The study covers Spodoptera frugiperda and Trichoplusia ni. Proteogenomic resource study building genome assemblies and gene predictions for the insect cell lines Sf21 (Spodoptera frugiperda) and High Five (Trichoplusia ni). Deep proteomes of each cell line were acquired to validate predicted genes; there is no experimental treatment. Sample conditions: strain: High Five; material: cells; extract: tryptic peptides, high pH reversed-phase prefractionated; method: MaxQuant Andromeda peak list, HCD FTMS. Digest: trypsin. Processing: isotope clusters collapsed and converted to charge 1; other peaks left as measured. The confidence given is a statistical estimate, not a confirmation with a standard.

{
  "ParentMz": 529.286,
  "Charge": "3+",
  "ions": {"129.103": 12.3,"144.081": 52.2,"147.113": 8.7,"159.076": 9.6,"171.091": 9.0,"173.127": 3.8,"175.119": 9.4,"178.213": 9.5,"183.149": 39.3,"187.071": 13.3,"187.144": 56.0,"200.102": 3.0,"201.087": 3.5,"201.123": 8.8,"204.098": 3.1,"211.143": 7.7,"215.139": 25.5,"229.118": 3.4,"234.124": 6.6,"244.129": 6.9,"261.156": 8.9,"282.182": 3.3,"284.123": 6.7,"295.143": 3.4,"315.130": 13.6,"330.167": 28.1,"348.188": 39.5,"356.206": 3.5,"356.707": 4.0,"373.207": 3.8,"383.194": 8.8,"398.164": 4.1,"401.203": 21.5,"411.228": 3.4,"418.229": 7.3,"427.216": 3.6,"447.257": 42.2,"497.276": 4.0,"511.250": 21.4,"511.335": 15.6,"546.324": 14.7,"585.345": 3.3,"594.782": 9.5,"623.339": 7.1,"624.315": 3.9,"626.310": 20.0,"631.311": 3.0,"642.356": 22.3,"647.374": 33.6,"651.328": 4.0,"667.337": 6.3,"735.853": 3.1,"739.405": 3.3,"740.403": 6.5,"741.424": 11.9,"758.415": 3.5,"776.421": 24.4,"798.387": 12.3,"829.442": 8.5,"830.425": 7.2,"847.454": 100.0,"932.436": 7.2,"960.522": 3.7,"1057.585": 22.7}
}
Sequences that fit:
1. TLDAQPIAETVVSNK	0.99
Chemical formula: C68H116N18O25 | Monoisotopic mass: 1584.8359 Da | Cleavages seen: 13 of 14 | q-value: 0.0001 | Protein's organism: Trichoplusia ni | Order taken from the database: T1-L2
Explained peaks:
129.103  y1-H2O
147.113  y1
159.076  int(DA-CO)
173.127  int(TV-CO)
183.149  int(PI-CO)
187.071  int(DA)
187.144  a2
200.102  int(AQ)
201.087  int(AE)
201.123  int(TV)
211.143  int(PI)
215.139  b2
229.118  int(LD)
244.129  y2-NH3
261.156  y2
282.182  int(PIA)
315.130  int(DAQ)
330.167  b3
348.188  y3
373.207  a4
383.194  b4-H2O
401.203  b4
447.257  y4
511.250  b5-H2O
546.324  y5
626.310  b6
647.374  y6
739.405  b7
758.415  y7-H2O
776.421  y7
829.442  y8-H2O
830.425  y8-NH3
847.454  y8
1057.585  y10